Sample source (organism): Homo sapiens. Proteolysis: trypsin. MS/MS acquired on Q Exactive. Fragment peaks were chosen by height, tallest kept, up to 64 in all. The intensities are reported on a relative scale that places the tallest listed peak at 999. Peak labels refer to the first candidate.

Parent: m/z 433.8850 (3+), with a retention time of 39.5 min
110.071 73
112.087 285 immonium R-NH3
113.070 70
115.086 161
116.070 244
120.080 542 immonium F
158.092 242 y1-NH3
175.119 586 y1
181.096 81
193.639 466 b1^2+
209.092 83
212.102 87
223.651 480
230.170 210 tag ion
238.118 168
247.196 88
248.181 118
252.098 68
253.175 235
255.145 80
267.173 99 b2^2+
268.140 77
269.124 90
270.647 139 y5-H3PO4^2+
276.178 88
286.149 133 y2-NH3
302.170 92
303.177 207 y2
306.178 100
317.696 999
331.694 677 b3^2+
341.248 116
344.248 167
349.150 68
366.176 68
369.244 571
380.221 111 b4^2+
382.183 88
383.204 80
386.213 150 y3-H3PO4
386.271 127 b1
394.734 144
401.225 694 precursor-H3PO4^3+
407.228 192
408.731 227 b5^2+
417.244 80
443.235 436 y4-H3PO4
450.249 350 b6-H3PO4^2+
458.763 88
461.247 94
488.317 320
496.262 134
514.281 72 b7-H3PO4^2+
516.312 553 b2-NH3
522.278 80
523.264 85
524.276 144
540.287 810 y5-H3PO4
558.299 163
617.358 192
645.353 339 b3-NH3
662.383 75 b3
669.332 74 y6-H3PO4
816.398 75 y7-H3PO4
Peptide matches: {"[TMT6plex]-RFEPGT[Phospho]QR": "very strong"}
Precursor mass error: -0.3 ppm | Intensity explained: 55% | Backbone bonds with an ion: 7 of 7 | Source protein: MOB kinase activator 3C (MOB3C, Q70IA8) | Residues: 20-27 | Organism: Homo sapiens | Observed mass: 1298.633 Da